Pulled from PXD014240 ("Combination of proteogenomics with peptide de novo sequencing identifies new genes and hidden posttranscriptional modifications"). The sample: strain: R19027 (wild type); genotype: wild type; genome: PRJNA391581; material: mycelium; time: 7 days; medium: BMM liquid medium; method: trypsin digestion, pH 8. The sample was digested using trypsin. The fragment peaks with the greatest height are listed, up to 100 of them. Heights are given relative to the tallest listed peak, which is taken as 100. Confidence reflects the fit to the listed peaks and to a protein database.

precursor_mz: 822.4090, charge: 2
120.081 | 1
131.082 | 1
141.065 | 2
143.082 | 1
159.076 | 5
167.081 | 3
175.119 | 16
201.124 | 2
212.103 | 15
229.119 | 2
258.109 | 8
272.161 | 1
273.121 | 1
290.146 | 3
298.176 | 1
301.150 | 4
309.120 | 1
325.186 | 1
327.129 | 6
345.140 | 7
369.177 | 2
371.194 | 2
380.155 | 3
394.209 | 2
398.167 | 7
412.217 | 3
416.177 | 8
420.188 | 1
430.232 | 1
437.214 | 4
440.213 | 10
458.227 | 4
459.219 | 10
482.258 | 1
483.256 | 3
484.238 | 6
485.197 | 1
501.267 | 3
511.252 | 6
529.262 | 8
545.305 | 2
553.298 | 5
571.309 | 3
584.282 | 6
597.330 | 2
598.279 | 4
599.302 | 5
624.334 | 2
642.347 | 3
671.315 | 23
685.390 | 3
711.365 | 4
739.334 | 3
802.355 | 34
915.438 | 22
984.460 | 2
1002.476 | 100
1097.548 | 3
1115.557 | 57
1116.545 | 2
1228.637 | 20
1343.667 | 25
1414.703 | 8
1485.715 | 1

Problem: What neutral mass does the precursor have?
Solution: 1642.803 Da = 2 × (m/z − 1.00728).

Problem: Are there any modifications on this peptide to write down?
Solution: No reportable modification.

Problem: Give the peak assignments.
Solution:
175.119 → y1 +R
290.146 → y2 +D
437.214 → y3 +F
584.282 → y4 +F
671.315 → y5 +S
802.355 → y6 +M
915.438 → y7 +L
458.227 → y7^2
1002.476 → y8 +S
1115.557 → y9 +L
1228.637 → y10 +L
1343.667 → y11 +D
1414.703 → y12 +A
159.076 → b2 +AS
301.150 → b4 +AA
416.177 → b5 +D
529.262 → b6 +L
642.347 → b7 +L
273.121 → y2-NH3
420.188 → y3-NH3
984.460 → y8-H2O
1097.548 → y9-H2O
141.065 → b2-H2O
212.103 → b3-H2O
398.167 → b5-H2O
511.252 → b6-H2O
624.334 → b7-H2O
711.365 → b8-H2O
131.082 → a2
501.267 → a6
143.082 → int(AA)
201.124 → int(LS)
229.119 → int(DL)
258.109 → int(AAD)
345.140 → int(SAAD)
371.194 → int(AADL)
120.081 → imm F

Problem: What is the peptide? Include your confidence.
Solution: ASAADLLSLMSFFDR
Estimated confidence: very strong